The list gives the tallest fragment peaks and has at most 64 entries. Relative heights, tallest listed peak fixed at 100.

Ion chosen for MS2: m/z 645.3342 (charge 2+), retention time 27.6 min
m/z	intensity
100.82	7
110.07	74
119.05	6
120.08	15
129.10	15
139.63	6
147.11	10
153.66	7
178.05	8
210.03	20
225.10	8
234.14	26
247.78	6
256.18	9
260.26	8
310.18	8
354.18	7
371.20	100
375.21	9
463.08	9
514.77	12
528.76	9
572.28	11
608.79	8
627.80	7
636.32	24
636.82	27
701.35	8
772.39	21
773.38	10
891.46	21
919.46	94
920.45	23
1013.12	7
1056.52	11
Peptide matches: no reliable match
Precursor neutral mass: 1288.654 Da

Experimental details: The proteins were cleaved with trypsin. Spectra were recorded on Q Exactive using HCD fragmentation.